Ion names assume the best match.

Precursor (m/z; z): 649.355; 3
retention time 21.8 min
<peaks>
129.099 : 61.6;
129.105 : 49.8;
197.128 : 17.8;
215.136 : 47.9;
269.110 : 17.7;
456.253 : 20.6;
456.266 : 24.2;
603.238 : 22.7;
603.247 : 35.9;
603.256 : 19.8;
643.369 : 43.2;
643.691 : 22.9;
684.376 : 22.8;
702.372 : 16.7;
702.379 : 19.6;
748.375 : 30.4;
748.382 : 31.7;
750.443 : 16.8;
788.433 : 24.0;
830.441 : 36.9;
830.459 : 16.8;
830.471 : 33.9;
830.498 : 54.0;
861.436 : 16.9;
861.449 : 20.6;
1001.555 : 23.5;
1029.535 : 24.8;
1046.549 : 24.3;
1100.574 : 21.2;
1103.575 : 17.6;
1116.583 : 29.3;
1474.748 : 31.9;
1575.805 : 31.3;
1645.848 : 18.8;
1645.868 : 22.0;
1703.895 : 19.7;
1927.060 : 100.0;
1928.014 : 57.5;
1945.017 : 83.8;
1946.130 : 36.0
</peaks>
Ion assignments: y7 830.471; y9 1046.549; y13 1474.748; y14 1575.805; y14²⁺ 788.433; y15 1703.895; b9 1001.555; b10 1116.583; y1-H2O 129.105; y9-NH3 1029.535; b12-H2O²⁺ 684.376; a2 215.136; p-H2O³⁺ 643.369; p-NH3³⁺ 643.691; int. DIRA 456.253
Ranking:
1. EIKTVESITDIRADIDK [0.90]
Theoretical neutral mass: 1945.0368 Da; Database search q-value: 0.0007; Species: Homo sapiens; Residues the ladder does not order: E1-I2, V5-I8, I11-K17

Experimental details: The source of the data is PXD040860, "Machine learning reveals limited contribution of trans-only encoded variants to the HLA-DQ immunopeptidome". The origin of the sample is Homo sapiens. Sample conditions: run type: fraction series; strain: IHW09063; material: HLA-homozygous B lymphoblastoid cells; medium: RPMI with 15% fetal bovine serum and sodium pyruvate; extract: HLA-DQ-bound peptides (SPVL3 antibody affinity eluate); fraction: RP-HPLC fraction 21. A protease was not used on the sample before the peptides were measured. For these measurements the instrument was TripleTOF 5600.